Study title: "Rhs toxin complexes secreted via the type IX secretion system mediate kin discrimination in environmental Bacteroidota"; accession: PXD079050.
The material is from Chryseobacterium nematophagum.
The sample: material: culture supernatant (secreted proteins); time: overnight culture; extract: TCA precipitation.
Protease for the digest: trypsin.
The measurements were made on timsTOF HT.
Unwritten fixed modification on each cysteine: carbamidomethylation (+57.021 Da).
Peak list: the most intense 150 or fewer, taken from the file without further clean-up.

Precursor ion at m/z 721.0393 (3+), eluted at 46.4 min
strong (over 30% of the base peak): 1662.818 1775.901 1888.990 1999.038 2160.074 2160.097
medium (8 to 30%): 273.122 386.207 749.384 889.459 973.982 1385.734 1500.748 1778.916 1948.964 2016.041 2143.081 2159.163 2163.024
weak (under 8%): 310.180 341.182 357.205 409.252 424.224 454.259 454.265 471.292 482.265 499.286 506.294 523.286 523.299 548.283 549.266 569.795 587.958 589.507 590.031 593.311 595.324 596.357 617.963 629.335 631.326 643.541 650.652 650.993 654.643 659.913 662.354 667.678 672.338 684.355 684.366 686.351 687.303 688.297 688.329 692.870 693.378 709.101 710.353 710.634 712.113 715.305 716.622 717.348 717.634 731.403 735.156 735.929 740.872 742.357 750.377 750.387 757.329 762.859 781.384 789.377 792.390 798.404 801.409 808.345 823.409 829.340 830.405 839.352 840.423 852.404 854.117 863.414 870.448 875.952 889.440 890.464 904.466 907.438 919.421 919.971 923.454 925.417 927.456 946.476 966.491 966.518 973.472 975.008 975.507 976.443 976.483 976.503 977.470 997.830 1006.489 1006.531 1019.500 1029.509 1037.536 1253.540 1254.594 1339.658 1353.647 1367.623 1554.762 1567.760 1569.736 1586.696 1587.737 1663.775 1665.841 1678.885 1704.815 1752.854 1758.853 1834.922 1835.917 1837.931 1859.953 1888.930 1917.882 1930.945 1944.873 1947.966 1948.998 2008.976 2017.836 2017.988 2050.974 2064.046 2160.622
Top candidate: SGQLIYDSLDRNLYNVYK
Est. probability: 99%
Modified residues: none; Calculated mass: 2160.0851 Da; Precursor mass error: +5.1 ppm; Matched intensity: 40%; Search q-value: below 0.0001; Protein match: D-alanine--D-alanine ligase (ddl, A0A3M7LDL0); Organism: Chryseobacterium nematophagum; Precursor neutral mass: 2160.096 Da; Order taken from the database: G2-Q3, S8-L13, Y17-K18
Fragment matches:
mz,ion
1662.818,y13
1775.901,y14
1888.990,y15
1999.038,y16-18
386.207,b4
273.122,b3
499.286,b5
692.870,y11(2+)
750.377,y12(2+)
1834.922,b16-17
1835.917,b16-17+i
1752.854,b15
684.355,y11-17(2+)
693.378,y11(2+)+i
662.354,b6
1758.853,y14-17
686.351,y5
1037.536,y17(2+)
823.409,y13-17(2+)
482.265,b5-17
523.286,y4
471.292,a5
409.252,y3
310.180,y2